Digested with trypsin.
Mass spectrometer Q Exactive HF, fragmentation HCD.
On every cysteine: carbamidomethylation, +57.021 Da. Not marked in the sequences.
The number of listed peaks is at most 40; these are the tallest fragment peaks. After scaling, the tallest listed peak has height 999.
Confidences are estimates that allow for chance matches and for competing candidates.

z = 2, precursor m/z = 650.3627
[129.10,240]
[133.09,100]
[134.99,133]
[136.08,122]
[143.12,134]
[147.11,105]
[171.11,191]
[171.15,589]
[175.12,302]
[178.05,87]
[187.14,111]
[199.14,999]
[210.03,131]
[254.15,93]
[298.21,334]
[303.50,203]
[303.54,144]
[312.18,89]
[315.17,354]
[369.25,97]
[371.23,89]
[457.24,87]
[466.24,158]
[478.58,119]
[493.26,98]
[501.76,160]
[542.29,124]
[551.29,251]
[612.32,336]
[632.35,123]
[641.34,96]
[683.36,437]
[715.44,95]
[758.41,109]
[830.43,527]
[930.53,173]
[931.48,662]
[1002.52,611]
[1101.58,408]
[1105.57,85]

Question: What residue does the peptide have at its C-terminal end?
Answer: R, that is, arginine.

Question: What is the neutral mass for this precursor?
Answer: From (m/z − 1.00728) × 2 we get 1298.711 Da.

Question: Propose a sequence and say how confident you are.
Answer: VVVATFASNVHR (almost certain)

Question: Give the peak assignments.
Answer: 175.12 -> y1, 312.18 -> y2, 612.32 -> y5, 683.36 -> y6, 830.43 -> y7, 931.48 -> y8, 466.24 -> y8 2+, 1002.52 -> y9, 501.76 -> y9 2+, 1101.58 -> y10, 551.29 -> y10 2+, 199.14 -> b2, 298.21 -> b3, 369.25 -> b4, 542.29 -> y10-H2O 2+, 171.15 -> a2, 143.12 -> int VA-CO, 171.11 -> int VA, 371.23 -> int VVAT

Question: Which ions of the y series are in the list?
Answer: y1, y2, y5, y6, y7, y8, y9 and y10.

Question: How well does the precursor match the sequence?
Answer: From the calculated m/z, 650.3620, an error of +1.0 ppm follows.

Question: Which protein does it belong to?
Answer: Ribonuclease J (rnj, A0A3D9KJY0, Cohnella phaseoli), residues 228 to 239 (shared; other genes: 1).

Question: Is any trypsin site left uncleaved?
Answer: Missed sites: 0.